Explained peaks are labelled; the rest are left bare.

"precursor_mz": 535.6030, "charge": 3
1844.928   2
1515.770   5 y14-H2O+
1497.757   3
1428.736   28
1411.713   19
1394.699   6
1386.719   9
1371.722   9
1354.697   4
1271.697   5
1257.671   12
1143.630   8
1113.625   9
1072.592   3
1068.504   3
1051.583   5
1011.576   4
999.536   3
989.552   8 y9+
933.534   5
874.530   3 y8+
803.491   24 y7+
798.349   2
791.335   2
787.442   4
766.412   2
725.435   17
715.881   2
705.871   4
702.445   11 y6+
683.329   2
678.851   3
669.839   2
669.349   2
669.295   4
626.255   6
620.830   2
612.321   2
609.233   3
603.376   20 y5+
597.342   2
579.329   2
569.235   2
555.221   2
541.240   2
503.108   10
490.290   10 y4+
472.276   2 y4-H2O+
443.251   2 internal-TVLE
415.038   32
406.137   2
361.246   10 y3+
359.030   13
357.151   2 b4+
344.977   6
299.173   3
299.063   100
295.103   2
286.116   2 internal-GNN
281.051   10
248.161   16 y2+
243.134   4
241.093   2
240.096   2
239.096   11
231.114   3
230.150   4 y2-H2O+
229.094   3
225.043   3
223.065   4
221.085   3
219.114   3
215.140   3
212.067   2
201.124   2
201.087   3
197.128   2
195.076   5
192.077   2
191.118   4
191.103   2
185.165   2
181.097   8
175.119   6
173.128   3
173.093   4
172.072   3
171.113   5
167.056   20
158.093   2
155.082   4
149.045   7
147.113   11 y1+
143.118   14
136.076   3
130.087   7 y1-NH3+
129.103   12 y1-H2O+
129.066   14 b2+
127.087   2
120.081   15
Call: AGNNAM[+57.0215]DATVLEITK
Match probability: 60%
Also possible: [+57.0215]-AGNNAMDATVLEITK, probability 5%
Too few site-determining ions to place the modification firmly.
Neutral mass: 1603.787 Da

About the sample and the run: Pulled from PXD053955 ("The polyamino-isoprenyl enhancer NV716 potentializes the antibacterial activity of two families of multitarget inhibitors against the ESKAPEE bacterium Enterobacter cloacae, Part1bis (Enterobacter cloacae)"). Sample organism: Enterobacter cloacae. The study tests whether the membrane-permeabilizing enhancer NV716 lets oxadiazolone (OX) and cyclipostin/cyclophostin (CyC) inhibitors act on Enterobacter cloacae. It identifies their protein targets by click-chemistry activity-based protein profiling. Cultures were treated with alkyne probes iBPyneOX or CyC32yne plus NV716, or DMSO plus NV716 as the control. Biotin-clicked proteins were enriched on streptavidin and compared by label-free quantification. Recorded for this sample: strain: ATCC 23355; material: cell lysate; extract: streptavidin enrichment of click-labelled proteins. Cleaved with trypsin. Data were collected on Q Exactive Plus. These are deconvoluted peaks, so an ion of higher charge, the precursor included, can appear at its 1+ m/z.